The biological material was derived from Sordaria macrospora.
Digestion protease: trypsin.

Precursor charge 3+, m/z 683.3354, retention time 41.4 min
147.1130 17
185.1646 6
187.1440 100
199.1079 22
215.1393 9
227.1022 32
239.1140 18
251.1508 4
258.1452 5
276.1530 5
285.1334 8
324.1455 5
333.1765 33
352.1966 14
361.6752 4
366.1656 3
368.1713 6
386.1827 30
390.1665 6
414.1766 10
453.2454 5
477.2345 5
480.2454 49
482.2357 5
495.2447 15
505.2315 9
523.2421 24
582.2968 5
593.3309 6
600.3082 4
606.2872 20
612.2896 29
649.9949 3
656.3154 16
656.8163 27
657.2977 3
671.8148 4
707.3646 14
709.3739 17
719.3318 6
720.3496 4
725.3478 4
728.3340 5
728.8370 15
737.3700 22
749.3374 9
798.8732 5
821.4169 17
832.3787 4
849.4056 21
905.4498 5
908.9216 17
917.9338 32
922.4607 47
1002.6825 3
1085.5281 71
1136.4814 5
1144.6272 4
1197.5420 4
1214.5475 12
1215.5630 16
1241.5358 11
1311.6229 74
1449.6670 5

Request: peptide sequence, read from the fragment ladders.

At charge 3+, a precursor m/z of 683.3354 gives a neutral mass of 2046.984 Da.

Series: y; read from: C-terminus; start: water plus a proton (19.018):
y1 147.1130: +128.0952 = K
y2 276.1530: +129.0400 = E
y3 333.1765: +57.0235 = G
y4 480.2454: +147.0689 = F
y5 593.3309: +113.0855 = L/I
y6 707.3646: +114.0337 = N
y7 821.4169: +114.0523 = N
y8 922.4607: +101.0438 = T
y9 1085.5281: +163.0674 = Y
y11 1311.6229: +226.0948 = a mass that would fit E + P
How far from the last y ion to MH+? 736.37 = a gap that this step does not resolve

With a proton (1.007) as the starting point, the b ladder from the N-terminus reads:
b2 215.1393: +214.1320 = a mass that would fit L/I + T
b3 352.1966: +137.0573 = H
b4 453.2454: +101.0488 = T
b5 600.3082: +147.0628 = F
b6 737.3700: +137.0618 = H

These steps get as far as {214.1320}HTFH{226.0948}YTNNLFGEK, leaving the gaps open. Leu and Ile weigh the same, so both are written L.

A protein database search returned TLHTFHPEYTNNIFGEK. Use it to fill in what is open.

214.1320 Da is TL, whose residues add up to 214.132.
226.0948 Da is PE, whose residues add up to 226.095.
Calculated mass 2046.980 Da; observed 2046.984 Da.

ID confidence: 99%
Fragment assignments:
* 147.11 = y1+
* 276.15 = y2+
* 333.18 = y3+
* 480.25 = y4+
* 593.33 = y5+
* 707.36 = y6+
* 821.42 = y7+
* 922.46 = y8+
* 1085.53 = y9+
* 1214.55 = y10+
* 1311.62 = y11+
* 656.32 = y11++
* 215.14 = b2+
* 352.20 = b3+
* 453.25 = b4+
* 600.31 = b5+
* 737.37 = b6+
* 482.24 = b8++
* 728.33 = b12++
* 258.15 = y2-H2O+
* 905.45 = y8-NH3+
* 1197.54 = y10-NH3+
* 908.92 = y15-NH3++
* 582.30 = b5-H2O+
* 719.33 = b12-H2O++
* 849.41 = b14-H2O++
* 187.14 = a2+
* 709.37 = a6+
* 199.11 = int. PE-CO
* 227.10 = int. PE
* 239.11 = int. HT
* 251.15 = int. LH
* 285.13 = int. FH
* 368.17 = int. HTF-H2O
* 386.18 = int. HTF
* 390.17 = int. PEY
* 523.24 = int. HTFH